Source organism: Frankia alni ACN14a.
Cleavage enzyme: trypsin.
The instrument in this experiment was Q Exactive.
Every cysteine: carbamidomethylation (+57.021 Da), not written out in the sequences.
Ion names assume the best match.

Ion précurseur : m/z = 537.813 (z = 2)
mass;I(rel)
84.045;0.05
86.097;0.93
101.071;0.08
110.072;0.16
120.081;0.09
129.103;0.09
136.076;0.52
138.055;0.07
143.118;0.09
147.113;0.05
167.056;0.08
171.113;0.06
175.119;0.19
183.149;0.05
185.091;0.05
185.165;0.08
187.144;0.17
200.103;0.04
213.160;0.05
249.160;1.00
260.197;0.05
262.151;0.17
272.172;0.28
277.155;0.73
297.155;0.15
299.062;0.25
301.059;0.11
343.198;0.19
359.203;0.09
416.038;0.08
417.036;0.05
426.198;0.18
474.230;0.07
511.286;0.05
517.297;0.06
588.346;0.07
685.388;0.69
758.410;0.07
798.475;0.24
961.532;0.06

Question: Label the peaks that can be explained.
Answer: 249.160 [a2]; 86.097 [imm. L/I]; 277.155 [b2]; 685.388 [y6]; 136.076 [imm. Y]; 798.475 [y7]; 343.198 [y6++]; 426.198 [internal PAQE]; 297.155 [internal PAQ]; 129.103 [y1-H2O]; 101.071 [imm. Q]; 961.532 [y8]; 517.297 [y4]; 260.197 [y2]; 147.113 [y1]; 84.045 [imm. E-H2O]; 200.103 [internal AQ]

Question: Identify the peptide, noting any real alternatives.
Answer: {"IYLPAQELK": "99%"}

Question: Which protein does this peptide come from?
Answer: Phytoene synthase (FRAAL1429, Q0RQT6), residues 187 to 195.

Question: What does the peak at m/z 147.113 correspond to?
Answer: You are looking at y1 at m/z 147.113, which corresponds to the last residue (K), charge 1+.